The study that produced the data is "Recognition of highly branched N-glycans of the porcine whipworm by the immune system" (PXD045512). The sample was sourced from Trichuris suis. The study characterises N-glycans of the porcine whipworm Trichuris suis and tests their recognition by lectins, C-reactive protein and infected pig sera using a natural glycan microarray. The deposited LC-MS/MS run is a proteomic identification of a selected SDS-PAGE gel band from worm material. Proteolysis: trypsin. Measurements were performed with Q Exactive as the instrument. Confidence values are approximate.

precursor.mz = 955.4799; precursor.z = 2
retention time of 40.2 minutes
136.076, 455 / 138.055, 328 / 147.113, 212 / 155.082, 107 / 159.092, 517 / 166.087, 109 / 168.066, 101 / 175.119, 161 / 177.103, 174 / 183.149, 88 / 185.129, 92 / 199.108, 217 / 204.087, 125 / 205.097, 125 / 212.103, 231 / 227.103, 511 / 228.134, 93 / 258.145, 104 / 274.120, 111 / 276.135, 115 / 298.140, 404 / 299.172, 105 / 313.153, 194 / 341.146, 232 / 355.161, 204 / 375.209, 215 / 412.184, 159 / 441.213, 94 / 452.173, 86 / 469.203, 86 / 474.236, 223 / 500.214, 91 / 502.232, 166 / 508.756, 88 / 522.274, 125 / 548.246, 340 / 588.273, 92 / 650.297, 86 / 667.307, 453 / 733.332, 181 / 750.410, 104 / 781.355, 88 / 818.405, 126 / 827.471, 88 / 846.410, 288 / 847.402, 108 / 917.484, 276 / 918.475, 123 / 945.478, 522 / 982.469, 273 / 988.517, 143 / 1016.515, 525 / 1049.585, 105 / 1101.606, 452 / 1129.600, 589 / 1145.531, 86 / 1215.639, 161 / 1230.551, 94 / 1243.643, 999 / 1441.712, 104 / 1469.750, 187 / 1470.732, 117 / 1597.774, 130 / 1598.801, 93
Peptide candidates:
#1 FREDGQLVAINPEAGFF (almost certain)
Theoretical neutral mass: 1908.9370 Da | Precursor mass error: +4.3 ppm | Explained intensity: 53% | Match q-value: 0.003 | Protein match: phosphoenolpyruvate carboxykinase (GTP) (M513_02015, A0A085MIT4) | Residues: 350-366 | Order taken from the database: F1-D4, G5-Q6, P12-E13, A14-G15
Marked peaks:
y1: 166.087
int AGF: 276.135
int PEA: 298.140
int GQL: 299.172
y2: 313.153
int NPE: 341.146
int PEAG: 355.161
int NPEA: 412.184
y4: 441.213
int PEAGF: 502.232
b9^2: 508.756
b4: 548.246
y6: 667.307
b6: 733.332
y7: 781.355
b7: 846.410
a8: 917.484
b8: 945.478
a9: 988.517
b9: 1016.515
a10: 1101.606
b10: 1129.600
a11: 1215.639
b11: 1243.643
b13: 1469.750